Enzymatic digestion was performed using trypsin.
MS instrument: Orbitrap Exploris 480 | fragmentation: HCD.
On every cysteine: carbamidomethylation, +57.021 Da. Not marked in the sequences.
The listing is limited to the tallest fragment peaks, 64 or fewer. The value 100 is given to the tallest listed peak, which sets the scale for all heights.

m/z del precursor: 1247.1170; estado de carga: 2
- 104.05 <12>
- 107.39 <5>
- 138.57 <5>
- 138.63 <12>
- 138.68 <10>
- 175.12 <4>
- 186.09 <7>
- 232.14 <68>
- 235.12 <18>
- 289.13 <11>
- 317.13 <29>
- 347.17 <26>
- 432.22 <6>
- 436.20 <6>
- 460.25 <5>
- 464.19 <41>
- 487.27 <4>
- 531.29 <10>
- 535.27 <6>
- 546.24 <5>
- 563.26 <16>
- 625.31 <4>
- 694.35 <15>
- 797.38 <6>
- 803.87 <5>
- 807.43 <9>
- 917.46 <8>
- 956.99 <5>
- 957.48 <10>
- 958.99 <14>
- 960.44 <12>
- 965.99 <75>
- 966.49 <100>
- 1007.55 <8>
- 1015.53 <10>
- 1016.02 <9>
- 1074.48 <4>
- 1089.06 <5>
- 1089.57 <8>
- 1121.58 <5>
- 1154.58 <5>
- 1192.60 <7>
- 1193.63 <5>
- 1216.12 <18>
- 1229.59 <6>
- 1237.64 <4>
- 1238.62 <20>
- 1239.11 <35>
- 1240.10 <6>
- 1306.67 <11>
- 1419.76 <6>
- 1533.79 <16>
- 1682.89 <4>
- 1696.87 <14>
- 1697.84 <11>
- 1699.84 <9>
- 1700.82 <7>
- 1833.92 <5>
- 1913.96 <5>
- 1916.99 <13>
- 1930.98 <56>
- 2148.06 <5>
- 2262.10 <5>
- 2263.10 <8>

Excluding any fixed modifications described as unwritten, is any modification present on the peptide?
Yes, the peptide bears deamidation on N20.

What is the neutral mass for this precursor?
From (m/z − 1.00728) × 2 we get 2492.219 Da.

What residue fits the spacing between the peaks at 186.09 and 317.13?
Difference 131.04, in line with methionine (M) (residue mass 131.04).

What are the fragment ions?
175.12: y(1) | 232.14: y(2) | 347.17: y(3) | 460.25: y(4) | 531.29: y(5) | 694.35: y(6) | 807.43: y(7) | 1007.55: y(9) | 1121.58: y(10) | 1306.67: y(12) | 1419.76: y(13) | 1533.79: y(14) | 1696.87: y(15) | 1833.92: y(16) | 917.46: y(16)^2 | 1930.98: y(17) | 965.99: y(17)^2 | 1015.53: y(18)^2 | 1089.06: y(19)^2 | 1154.58: y(20)^2 | 186.09: b(2) | 317.13: b(3) | 464.19: b(4) | 563.26: b(5) | 797.38: b(7) | 960.44: b(8) | 1074.48: b(9) | 2262.10: b(20) | 1913.96: y(17)-NH3 | 956.99: y(17)-H2O^2 | 957.48: y(17)-NH3^2 | 546.24: b(5)-NH3 | 289.13: a(3) | 436.20: a(4) | 535.27: a(5) | 1238.62: precursor-NH3^2 | 235.12: internal PH | 625.31: internal PHYNL | 104.05: Imm-M | 966.49: y(17)^2 isotope | 1089.57: y(19)^2 isotope | 1239.11: precursor-NH3^2 isotope | 2263.10: b(20) isotope

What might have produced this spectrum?
- NAMFVPHYNLNANSIIYALN[+0.9840]GR	0.99

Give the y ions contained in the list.
y1, y2, y3, y4, y5, y6, y7, y9, y10, y12, y13, y14, y15, y16, y17, y18, y19 and y20.

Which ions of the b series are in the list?
b2, b3, b4, b5, b7, b8, b9 and b20.

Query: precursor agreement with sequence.
theoretical_mz=1247.1208; error=-3.1 ppm.